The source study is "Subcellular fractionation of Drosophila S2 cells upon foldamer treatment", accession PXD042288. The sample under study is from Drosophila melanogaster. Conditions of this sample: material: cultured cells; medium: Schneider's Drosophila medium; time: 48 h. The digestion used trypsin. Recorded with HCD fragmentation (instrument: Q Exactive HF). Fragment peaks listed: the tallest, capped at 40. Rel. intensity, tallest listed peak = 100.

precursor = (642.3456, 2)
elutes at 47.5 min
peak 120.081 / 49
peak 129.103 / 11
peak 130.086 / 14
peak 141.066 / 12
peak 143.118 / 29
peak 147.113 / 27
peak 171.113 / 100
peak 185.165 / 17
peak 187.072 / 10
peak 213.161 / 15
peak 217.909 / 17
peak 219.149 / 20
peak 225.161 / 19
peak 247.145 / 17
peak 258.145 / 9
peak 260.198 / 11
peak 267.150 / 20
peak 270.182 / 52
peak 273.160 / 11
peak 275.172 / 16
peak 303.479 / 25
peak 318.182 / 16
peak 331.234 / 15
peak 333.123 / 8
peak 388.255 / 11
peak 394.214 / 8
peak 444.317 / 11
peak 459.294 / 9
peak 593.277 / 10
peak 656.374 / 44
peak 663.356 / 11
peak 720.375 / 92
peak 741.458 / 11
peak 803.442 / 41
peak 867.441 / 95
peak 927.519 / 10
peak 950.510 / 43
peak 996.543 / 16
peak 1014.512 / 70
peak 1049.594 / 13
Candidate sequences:
- VAVFFGGM[Oxidation]AIQK (prob. 99%)
Elemental formula: C60H94N14O15S | Organism: Drosophila melanogaster | Observed mass: 1282.677 Da
Assigned peaks: F immonium 120.081 | y1-H2O 129.103 | y1-NH3 130.086 | a2 143.118 | y1 147.113 | b2 171.113 | internal VF-CO 219.149 | internal VF 247.145 | y2-NH3 258.145 | b3 270.182 | y2 275.172 | internal AVF 318.182 | internal GGM[Oxidation]A 333.123 | y3 388.255 | internal VFF 394.214 | y4 459.294 | y7-CH4SO 656.374 | y6 663.356 | y7 720.375 | y8-CH4SO 803.442 | y8 867.441 | y9-CH4SO 950.510 | y9 1014.512